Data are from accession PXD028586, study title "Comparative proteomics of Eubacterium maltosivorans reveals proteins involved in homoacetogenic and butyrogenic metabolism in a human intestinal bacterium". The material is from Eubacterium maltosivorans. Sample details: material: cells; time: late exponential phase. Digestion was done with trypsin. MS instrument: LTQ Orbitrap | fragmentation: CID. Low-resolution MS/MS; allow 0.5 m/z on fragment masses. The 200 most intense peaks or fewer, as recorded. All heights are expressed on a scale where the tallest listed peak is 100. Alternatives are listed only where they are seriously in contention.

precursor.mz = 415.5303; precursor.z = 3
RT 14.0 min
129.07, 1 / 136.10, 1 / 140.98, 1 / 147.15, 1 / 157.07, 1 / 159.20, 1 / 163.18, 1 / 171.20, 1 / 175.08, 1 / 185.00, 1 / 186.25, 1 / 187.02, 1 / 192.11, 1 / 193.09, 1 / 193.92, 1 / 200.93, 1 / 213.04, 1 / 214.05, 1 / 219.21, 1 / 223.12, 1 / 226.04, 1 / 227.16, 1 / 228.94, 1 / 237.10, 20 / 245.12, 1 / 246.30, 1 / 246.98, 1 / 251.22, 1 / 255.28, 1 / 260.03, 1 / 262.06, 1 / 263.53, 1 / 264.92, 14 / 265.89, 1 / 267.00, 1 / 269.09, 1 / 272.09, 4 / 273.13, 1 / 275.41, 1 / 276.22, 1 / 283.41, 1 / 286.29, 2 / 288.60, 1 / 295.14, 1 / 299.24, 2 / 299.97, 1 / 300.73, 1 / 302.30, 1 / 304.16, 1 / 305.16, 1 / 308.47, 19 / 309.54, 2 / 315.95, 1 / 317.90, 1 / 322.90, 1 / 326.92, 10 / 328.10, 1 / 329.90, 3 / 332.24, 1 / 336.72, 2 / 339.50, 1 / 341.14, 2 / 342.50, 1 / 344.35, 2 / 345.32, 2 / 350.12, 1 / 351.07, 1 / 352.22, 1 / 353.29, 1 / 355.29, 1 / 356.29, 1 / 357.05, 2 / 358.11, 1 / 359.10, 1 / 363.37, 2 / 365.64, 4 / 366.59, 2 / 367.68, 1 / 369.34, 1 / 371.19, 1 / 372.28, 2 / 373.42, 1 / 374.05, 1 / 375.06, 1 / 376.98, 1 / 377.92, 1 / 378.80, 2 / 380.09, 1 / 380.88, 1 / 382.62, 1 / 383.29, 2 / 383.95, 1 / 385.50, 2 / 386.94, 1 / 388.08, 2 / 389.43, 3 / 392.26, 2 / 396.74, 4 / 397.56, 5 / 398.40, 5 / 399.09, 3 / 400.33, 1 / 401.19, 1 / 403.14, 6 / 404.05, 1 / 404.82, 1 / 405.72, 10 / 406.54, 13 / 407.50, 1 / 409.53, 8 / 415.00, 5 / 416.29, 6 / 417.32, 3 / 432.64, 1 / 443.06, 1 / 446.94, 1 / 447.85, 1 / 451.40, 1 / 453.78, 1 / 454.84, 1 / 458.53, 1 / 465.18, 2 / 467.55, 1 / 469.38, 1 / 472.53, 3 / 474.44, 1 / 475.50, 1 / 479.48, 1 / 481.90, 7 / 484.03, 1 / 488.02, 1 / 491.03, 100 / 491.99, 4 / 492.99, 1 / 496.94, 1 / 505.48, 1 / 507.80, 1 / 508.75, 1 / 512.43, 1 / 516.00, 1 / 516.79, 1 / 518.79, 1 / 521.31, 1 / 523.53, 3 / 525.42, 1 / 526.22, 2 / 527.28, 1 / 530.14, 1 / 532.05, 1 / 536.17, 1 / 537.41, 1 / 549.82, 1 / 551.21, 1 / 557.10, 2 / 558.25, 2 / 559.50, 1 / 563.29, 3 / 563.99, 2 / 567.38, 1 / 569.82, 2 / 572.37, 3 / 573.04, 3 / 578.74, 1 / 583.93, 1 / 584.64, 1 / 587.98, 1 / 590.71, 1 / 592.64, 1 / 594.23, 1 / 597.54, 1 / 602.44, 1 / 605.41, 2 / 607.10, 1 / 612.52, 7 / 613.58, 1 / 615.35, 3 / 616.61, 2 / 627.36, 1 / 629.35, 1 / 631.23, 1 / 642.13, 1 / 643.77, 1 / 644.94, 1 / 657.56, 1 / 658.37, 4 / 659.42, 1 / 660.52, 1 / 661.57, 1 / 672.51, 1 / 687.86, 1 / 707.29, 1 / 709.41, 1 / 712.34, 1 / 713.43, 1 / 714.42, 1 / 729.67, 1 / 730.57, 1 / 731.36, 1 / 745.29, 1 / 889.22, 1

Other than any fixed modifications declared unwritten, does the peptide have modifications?
No modification to report.

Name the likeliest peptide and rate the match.
TYSYDPDKAGK
Confidence: confident

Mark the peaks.
491.03 -> y9++ | 237.10 -> a2 | 308.47 -> y6++ | 264.92 -> b2 | 403.14 -> y4 | 365.64 -> y7++ | 572.37 -> y10++ | 615.35 -> y6 | 404.05 -> y4 M+1

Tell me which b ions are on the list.
b2.

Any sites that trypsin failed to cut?
Yes, 1: after K8.